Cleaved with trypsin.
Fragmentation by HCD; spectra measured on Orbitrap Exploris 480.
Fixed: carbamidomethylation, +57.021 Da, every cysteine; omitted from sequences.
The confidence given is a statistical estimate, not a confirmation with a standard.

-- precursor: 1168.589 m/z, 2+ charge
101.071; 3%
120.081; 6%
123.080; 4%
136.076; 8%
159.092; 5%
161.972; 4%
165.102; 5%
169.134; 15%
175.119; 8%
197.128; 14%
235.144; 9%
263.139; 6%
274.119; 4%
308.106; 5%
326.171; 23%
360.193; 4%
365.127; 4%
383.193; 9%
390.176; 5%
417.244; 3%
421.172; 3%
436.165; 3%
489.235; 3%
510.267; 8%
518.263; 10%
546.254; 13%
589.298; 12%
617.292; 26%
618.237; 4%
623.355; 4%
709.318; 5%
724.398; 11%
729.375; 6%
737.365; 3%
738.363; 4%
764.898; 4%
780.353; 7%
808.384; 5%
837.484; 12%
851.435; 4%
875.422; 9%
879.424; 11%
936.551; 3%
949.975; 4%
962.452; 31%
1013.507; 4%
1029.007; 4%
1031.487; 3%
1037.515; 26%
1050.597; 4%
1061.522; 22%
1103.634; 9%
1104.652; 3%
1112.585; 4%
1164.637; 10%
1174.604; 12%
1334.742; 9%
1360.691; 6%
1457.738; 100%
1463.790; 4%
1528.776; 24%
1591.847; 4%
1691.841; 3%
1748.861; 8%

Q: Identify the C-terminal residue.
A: R, that is, arginine.

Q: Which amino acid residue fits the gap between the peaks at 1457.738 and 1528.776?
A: Spacing 71.038 -> alanine (A), residue mass 71.037.

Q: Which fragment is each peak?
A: 175.119 -> y(1)+ | 417.244 -> y(3)+ | 875.422 -> y(8)+ | 962.452 -> y(9)+ | 1061.522 -> y(10)+ | 1174.604 -> y(11)+ | 1360.691 -> y(12)+ | 1457.738 -> y(13)+ | 729.375 -> y(13)++ | 1528.776 -> y(14)+ | 764.898 -> y(14)++ | 1691.841 -> y(15)+ | 1748.861 -> y(16)+ | 1037.515 -> y(19)++ | 263.139 -> b(2)+ | 360.193 -> b(3)+ | 808.384 -> b(7)+ | 879.424 -> b(8)+ | 1029.007 -> y(19)-NH3++ | 235.144 -> a(2)+ | 851.435 -> a(8)+ | 169.134 -> int(VP-CO) | 197.128 -> int(VP) | 326.171 -> int(PVE) | 383.193 -> int(PVEG) | 421.172 -> int(EGYA) | 546.254 -> int(PVEGY) | 617.292 -> int(PVEGYA) | 136.076 -> imm(Y) | 159.092 -> imm(W)

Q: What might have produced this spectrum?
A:
- YVPVEGYAPWLVSGNASELER: strong, 90%

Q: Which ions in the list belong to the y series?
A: y1, y3, y8, y9, y10, y11, y12, y13, y14, y15, y16 and y19.

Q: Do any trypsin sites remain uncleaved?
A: None present.